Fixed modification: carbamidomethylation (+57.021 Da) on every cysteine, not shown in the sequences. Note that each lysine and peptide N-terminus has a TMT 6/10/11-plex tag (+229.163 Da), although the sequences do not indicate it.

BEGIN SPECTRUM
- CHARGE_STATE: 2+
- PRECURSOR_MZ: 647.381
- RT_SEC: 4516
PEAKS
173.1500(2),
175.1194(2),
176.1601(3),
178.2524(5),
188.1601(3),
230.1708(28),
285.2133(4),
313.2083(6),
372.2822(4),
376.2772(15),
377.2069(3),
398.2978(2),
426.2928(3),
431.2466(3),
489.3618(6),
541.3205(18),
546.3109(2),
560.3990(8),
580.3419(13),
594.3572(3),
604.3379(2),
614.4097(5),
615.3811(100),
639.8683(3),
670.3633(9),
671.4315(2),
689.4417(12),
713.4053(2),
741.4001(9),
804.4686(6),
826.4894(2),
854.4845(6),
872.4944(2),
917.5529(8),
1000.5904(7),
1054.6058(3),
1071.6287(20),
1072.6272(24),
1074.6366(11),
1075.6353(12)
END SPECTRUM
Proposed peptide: M[Oxidation]LDEALK, probability 99%
Chemical formula: C51[13C]8H102N10[15N]2O17S
Calculated mass: 1292.7416 Da
Explained intensity: 62%
Bonds covered: 6 of 6
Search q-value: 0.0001
Source protein: Ribosomal protein L7AE family protein (Dhaf_0416, B8G1W0)
Measured neutral mass: 1292.747 Da
Residues the ladder does not order: none
Peaks accounted for:
230.1708: cleaved tag
376.2772: y1
377.2069: b1
426.2928: b2-CH4SO
489.3618: y2
541.3205: b3-CH4SO
560.3990: y3
615.3811: precursor-CH4SO(2+)
670.3633: b4-CH4SO
671.4315: y4-H2O
689.4417: y4
741.4001: b5-CH4SO
804.4686: y5
854.4845: b6-CH4SO
917.5529: y6

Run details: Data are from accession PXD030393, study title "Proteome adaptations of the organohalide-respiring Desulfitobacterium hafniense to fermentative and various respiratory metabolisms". Species of origin: Desulfitobacterium hafniense DCB-2. Desulfitobacterium hafniense strain DCB-2 was grown in six conditions (pyruvate fermentation and five respiratory combinations of electron donors: pyruvate, lactate, H2; and acceptors: fumarate, the organohalide 3-chloro-4-hydroxyphenylacetate) to identify proteins linked to each energy metabolism. Triplicate cultures (18 samples) were split over two TMT10plex sets with a pooled bridge channel, each set fractionated into 12 OFF-Gel fractions. Sample details: strain: DCB-2; material: cells; extract: OFF-Gel peptide fraction; fraction: 01. Protease: trypsin. Instrument used: Orbitrap Fusion Lumos. Fragmentation used: HCD.